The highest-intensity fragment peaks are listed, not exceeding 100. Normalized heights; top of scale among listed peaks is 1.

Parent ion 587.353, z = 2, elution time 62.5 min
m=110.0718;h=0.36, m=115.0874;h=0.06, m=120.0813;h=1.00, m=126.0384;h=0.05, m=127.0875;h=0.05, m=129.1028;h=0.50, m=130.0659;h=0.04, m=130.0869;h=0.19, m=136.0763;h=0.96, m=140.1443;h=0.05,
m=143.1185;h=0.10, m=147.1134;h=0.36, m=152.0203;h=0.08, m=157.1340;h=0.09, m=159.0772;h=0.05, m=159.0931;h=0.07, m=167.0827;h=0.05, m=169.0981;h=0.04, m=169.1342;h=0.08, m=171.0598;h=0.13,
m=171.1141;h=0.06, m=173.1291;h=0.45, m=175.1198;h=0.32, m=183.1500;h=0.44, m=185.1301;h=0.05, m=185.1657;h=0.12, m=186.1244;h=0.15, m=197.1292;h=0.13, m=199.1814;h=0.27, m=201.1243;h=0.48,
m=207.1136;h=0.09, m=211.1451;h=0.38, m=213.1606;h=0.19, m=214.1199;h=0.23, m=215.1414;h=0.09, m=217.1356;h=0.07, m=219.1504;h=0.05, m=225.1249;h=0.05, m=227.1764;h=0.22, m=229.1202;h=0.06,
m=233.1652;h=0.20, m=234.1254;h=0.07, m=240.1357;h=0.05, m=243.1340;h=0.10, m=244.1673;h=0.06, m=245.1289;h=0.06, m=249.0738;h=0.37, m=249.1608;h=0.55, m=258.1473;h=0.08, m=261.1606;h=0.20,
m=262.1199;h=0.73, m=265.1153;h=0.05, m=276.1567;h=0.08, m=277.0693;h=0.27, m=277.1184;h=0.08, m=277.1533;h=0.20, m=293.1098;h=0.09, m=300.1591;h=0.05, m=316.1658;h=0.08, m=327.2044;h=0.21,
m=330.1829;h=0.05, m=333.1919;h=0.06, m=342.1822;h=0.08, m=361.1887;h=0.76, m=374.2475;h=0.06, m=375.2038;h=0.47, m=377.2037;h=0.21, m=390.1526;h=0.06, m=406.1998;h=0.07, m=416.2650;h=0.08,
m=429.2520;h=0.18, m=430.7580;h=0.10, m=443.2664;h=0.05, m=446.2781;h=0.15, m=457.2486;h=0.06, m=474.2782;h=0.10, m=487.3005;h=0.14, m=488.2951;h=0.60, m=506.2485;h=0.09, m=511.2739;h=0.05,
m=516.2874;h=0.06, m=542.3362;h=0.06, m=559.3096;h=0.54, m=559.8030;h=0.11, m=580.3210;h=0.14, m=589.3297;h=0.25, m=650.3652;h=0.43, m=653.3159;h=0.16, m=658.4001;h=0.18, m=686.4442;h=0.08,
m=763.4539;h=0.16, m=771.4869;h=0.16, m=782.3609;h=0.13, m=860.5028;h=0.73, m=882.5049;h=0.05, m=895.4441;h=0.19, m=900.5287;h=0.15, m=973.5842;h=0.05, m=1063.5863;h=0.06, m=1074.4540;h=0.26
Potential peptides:
* SLLPLYAALGR, probability 0.99
Molecular formula: C55H92N14O14
Monoisotopic mass: 1172.6917 Da
Intensity explained: 21%
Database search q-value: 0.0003
Neutral mass: 1172.691 Da
Annotation:
- y1, 175.1198
- y4, 416.2650
- y5, 487.3005
- y6, 650.3652
- y7, 763.4539
- y8, 860.5028
- y8++, 430.7580
- y9, 973.5842
- b2, 201.1243
- a2, 173.1291
- int PLYAA, 516.2874
- imm(Y), 136.0763

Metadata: The peptides result from digestion with trypsin. The experiment used HCD for fragmentation.